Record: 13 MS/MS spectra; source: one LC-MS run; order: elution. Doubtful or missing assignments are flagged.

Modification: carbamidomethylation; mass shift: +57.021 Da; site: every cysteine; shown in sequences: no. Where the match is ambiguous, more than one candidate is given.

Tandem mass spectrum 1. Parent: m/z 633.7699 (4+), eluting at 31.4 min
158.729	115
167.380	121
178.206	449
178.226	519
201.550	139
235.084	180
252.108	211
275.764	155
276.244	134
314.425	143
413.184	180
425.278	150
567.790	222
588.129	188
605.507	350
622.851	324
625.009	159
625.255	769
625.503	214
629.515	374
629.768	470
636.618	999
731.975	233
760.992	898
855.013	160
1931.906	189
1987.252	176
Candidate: NHSGNDERDEEDEERESK[+114.0429]SR
Confidence in the match: low
Could also be: none found
Measured neutral mass: 2531.050 Da
Peak assignments:
m/z 567.790: y(8)++
m/z 636.618: y(14)+++
m/z 731.975: y(17)+++
m/z 760.992: y(18)+++
m/z 252.108: b(2)
m/z 235.084: b(2)-NH3
m/z 629.515: prec-NH3++++
m/z 629.768: prec-NH3++++ 13C

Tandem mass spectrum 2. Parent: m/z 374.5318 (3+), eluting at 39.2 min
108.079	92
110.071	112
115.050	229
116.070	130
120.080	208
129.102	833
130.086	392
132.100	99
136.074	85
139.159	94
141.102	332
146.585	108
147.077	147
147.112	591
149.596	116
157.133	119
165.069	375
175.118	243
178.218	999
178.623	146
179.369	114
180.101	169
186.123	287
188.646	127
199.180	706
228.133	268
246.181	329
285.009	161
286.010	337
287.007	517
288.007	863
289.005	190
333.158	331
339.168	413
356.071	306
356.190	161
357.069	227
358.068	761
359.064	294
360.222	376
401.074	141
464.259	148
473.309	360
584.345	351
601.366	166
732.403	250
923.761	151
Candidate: M[+15.9949]K[+114.0429]MQLNVK
Confidence in the match: fairly high
Could also be: MK[+114.0429]M[+15.9949]QLNVK (very low)
These differ only in where the modification sits.
Mods: oxidation on M1 and a diglycine remnant of ubiquitin on K2 | Chemical formula: C46H84N14O14S2 | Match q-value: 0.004 | Protein's organism: Homo sapiens | Measured neutral mass: 1120.574 Da
Peak assignments (best match):
m/z 147.112: y(1)
m/z 246.181: y(2)
m/z 360.222: y(3)
m/z 473.309: y(4)
m/z 601.366: y(5)
m/z 732.403: y(6)
m/z 129.102: y(1)-H2O
m/z 130.086: y(1)-NH3
m/z 584.345: y(5)-NH3
m/z 356.190: int(QLN)

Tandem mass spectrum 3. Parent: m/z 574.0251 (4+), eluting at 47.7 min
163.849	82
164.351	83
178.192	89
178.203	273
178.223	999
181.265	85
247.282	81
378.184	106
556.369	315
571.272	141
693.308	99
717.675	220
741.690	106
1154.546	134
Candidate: AACHLK[+114.0429]LEDYDKAETEASK
Confidence in the match: low
Could also be: none found
Measured neutral mass: 2292.071 Da
Peak assignments:
m/z 571.272: y(10)++
m/z 693.308: y(12)++
m/z 717.675: y(17)+++

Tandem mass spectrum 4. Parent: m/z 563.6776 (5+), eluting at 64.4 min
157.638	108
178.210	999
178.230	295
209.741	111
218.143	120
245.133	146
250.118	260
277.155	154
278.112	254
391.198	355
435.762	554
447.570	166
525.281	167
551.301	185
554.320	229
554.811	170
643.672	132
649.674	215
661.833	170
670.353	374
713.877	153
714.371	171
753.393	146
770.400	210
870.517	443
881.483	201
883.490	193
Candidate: NYIYEDAYDKLSPENEPDLK[+114.0429]KR
Confidence in the match: low
Could also be: NYIYEDAYDKLSPENEPDLKK[+114.0429]R (low)
These differ only in where the modification sits.
Protein's organism: Homo sapiens | Measured neutral mass: 2813.352 Da
Peak assignments (best match):
m/z 870.517: y(6)
m/z 435.762: y(6)++
m/z 670.353: y(10)++
m/z 278.112: b(2)
m/z 391.198: b(3)
m/z 661.833: y(10)-NH3++
m/z 250.118: a(2)
m/z 277.155: int(YI)

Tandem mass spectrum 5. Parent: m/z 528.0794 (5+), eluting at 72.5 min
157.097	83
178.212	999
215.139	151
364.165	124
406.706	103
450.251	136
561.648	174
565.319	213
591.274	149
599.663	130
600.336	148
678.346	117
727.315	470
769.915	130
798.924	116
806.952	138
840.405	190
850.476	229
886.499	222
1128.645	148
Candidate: AFAHDAGGLPSGTGGLVK[+114.0429]NSFHLLR
Confidence in the match: fairly high
Could also be: none found
Mods: a diglycine remnant of ubiquitin on K18 | Chemical formula: C117H182N36O34 | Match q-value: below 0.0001 | Protein's organism: Homo sapiens | Measured neutral mass: 2635.361 Da
Peak assignments:
m/z 886.499: y(7)
m/z 1128.645: y(8)
m/z 806.952: y(14)++
m/z 850.476: y(15)++
m/z 599.663: y(16)+++
m/z 727.315: b(8)
m/z 364.165: b(8)++
m/z 840.405: b(9)
m/z 769.915: y(13)-NH3++

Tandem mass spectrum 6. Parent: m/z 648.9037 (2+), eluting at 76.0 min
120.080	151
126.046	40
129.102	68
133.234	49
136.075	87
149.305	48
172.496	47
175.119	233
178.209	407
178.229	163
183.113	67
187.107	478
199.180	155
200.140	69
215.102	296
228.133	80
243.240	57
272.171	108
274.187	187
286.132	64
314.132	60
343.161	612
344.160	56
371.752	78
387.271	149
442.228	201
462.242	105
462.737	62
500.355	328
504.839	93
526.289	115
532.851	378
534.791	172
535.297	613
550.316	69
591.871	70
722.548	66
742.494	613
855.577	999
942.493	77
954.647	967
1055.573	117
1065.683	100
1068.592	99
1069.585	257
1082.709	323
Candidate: DVQVLK[+114.0429]ILVR
Confidence in the match: high
Could also be: none found
Mods: a diglycine remnant of ubiquitin on K6 | Chemical formula: C58H105N17O16 | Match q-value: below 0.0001 | Protein's organism: Homo sapiens | Measured neutral mass: 1295.793 Da
Peak assignments:
m/z 175.119: y(1)
m/z 274.187: y(2)
m/z 387.271: y(3)
m/z 500.355: y(4)
m/z 742.494: y(5)
m/z 371.752: y(5)++
m/z 855.577: y(6)
m/z 954.647: y(7)
m/z 1082.709: y(8)
m/z 215.102: b(2)
m/z 343.161: b(3)
m/z 442.228: b(4)
m/z 1065.683: y(8)-NH3
m/z 187.107: a(2)
m/z 200.140: int(VQ-CO)
m/z 228.133: int(VQ)

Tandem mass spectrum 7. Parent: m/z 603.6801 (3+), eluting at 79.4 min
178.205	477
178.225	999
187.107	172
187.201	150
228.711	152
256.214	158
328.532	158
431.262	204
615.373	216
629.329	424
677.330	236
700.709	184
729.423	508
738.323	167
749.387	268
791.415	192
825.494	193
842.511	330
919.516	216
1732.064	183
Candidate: DVK[+114.0429]PSNVLINALGQVK
Confidence in the match: fairly high
Could also be: none found
Mods: a diglycine remnant of ubiquitin on K3 | Chemical formula: C79H137N23O25 | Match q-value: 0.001 | Protein's organism: Homo sapiens | Measured neutral mass: 1808.018 Da
Peak assignments:
m/z 431.262: y(4)
m/z 615.373: y(6)
m/z 729.423: y(7)
m/z 842.511: y(8)
m/z 825.494: y(8)-NH3
m/z 187.107: a(2)

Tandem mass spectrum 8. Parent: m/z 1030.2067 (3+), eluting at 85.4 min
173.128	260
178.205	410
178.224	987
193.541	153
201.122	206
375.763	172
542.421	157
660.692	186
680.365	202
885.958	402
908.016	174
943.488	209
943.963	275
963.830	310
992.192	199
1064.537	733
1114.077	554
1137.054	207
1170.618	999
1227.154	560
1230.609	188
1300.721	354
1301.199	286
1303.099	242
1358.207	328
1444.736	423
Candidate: SLSSNFILVK[+114.0429]DLGQGIQNSVTDRPETR
Confidence in the match: fairly high
Could also be: none found
Mods: a diglycine remnant of ubiquitin on K10 | Chemical formula: C131H218N40O46 | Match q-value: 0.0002 | Protein's organism: Homo sapiens | Measured neutral mass: 3087.598 Da
Peak assignments:
m/z 885.958: y(16)++
m/z 943.488: y(17)++
m/z 1064.537: y(18)++
m/z 1114.077: y(19)++
m/z 1170.618: y(20)++
m/z 1227.154: y(21)++
m/z 1444.736: y(25)++
m/z 201.122: b(2)
m/z 173.128: a(2)

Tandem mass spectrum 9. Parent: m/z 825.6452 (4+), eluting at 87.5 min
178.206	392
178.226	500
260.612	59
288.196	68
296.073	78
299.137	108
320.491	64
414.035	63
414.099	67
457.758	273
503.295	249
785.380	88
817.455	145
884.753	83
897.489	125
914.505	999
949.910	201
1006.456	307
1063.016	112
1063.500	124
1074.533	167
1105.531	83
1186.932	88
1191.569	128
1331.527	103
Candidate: SK[+114.0429]DYEFM[+15.9949]WNPHLGYILTCPSNLGTGLR
Confidence in the match: fairly high
Could also be: none found
Mods: a diglycine remnant of ubiquitin on K2 and oxidation on M7 | Chemical formula: C147H219N39O44S2 | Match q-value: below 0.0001 | Protein's organism: Homo sapiens | Measured neutral mass: 3298.552 Da
Peak assignments:
m/z 503.295: y(5)
m/z 817.455: y(8)
m/z 914.505: y(9)
m/z 457.758: y(9)++
m/z 1074.533: y(10)
m/z 1331.527: b(9)
m/z 949.910: b(14)++
m/z 1006.456: b(15)++
m/z 1063.016: b(16)++
m/z 897.489: y(9)-NH3
m/z 299.137: int(PSN)

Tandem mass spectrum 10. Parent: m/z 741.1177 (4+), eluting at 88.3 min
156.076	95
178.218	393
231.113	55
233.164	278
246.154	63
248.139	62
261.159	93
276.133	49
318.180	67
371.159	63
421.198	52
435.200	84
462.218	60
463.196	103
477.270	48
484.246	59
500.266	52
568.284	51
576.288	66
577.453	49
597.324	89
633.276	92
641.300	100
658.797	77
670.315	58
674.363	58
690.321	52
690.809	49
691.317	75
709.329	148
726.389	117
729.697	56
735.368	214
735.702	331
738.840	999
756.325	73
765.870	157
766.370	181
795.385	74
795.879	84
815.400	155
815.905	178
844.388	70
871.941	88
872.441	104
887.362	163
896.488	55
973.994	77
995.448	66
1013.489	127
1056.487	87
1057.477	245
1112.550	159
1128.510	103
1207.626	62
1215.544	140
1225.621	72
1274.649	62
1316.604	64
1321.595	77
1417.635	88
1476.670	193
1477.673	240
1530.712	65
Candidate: IFPGDTILETGEVIPPMK[+114.0429]EFPDQHH
Confidence in the match: fairly high
Could also be: none found
Mods: a diglycine remnant of ubiquitin on K18 | Chemical formula: C134H201N33O41S | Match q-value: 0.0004 | Protein's organism: Homo sapiens | Measured neutral mass: 2960.442 Da
Peak assignments:
m/z 156.076: y(1)
m/z 421.198: y(3)
m/z 633.276: y(5)
m/z 690.321: y(10)++
m/z 1476.670: y(11)
m/z 738.840: y(11)++
m/z 795.385: y(12)++
m/z 261.159: b(2)
m/z 726.389: b(7)-H2O
m/z 233.164: a(2)
m/z 371.159: int(PGDT)
m/z 597.324: int(PGDTIL)
m/z 1477.673: y(11) 13C
Likely co-fragmented peptide: QFGFIVLTTSAGIMDHEEAR/3 at m/z 741.37, with b(2) 276.133, y(5) 641.300, y(6) 756.325, y(9) 1057.477, y(10) 1128.510, y(11) 1215.544, y(13) 1417.635

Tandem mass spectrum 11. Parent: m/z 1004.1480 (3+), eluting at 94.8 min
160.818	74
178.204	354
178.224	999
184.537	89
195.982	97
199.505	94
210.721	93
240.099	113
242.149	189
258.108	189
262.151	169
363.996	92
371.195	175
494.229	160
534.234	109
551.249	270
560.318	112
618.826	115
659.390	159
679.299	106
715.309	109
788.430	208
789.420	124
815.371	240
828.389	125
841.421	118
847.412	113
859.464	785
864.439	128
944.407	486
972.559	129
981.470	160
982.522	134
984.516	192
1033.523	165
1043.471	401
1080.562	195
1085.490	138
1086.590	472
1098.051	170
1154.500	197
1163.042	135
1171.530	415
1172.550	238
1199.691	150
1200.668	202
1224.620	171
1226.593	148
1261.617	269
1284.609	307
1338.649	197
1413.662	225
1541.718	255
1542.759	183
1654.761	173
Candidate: EQNGDVK[+114.0429]EAASILQELQVETYGSMEK
Confidence in the match: fairly high
Could also be: none found
Mods: a diglycine remnant of ubiquitin on K7 | Chemical formula: C126H204N34O49S | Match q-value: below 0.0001 | Protein's organism: Homo sapiens | Measured neutral mass: 3009.422 Da
Peak assignments:
m/z 494.229: y(4)
m/z 551.249: y(5)
m/z 815.371: y(7)
m/z 944.407: y(8)
m/z 1043.471: y(9)
m/z 1171.530: y(10)
m/z 1284.609: y(11)
m/z 1413.662: y(12)
m/z 1541.718: y(13)
m/z 258.108: b(2)
m/z 1085.490: b(9)
m/z 1154.500: y(10)-NH3
m/z 240.099: b(2)-H2O
m/z 534.234: b(9)-H2O++
m/z 1338.649: b(12)-H2O
m/z 371.195: int(LQE)

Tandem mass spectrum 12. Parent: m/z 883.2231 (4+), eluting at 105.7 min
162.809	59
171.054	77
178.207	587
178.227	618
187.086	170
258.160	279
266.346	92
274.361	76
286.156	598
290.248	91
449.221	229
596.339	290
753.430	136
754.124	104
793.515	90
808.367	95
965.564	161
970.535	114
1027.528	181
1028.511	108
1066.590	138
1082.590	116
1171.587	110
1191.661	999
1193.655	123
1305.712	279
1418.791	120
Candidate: VWYVSNIDGTHIAK[+114.0429]TLAQLNPESSLFIIASK
Confidence in the match: low
Could also be: none found
Measured neutral mass: 3528.863 Da
Peak assignments:
m/z 965.564: y(9)
m/z 1191.661: y(11)
m/z 596.339: y(11)++
m/z 1305.712: y(12)
m/z 1418.791: y(13)
m/z 753.430: y(20)+++
m/z 286.156: b(2)
m/z 449.221: b(3)
m/z 258.160: a(2)

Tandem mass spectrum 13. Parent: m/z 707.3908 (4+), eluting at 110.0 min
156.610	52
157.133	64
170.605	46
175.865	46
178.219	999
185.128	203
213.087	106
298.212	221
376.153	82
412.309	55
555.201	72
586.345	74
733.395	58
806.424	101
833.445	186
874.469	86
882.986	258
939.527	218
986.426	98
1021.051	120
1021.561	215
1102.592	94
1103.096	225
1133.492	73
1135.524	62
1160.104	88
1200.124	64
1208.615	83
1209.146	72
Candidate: ALLLPDYYLVTVMLSGIKCPTFRR
Confidence in the match: fairly high
Could also be: none found
Mods: only the fixed ones | Chemical formula: C131H212N32O33S2 | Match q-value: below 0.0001 | Protein's organism: Homo sapiens | Measured neutral mass: 2825.534 Da
Peak assignments:
m/z 733.395: y(12)++
m/z 833.445: y(14)++
m/z 882.986: y(15)++
m/z 939.527: y(16)++
m/z 1021.051: y(17)++
m/z 1102.592: y(18)++
m/z 1160.104: y(19)++
m/z 1208.615: y(20)++
m/z 185.128: b(2)
m/z 298.212: b(3)
m/z 874.469: y(15)-NH3++
m/z 1200.124: y(20)-NH3++
m/z 157.133: a(2)
m/z 213.087: int(PD)
m/z 376.153: int(PDY)
m/z 1021.561: y(17)++ 13C
m/z 1103.096: y(18)++ 13C

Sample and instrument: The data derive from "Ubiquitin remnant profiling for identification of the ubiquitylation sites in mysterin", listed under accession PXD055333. organism=Homo sapiens. Digestion of the proteins employed trypsin. MS instrument: Orbitrap Fusion Lumos | fragmentation: HCD.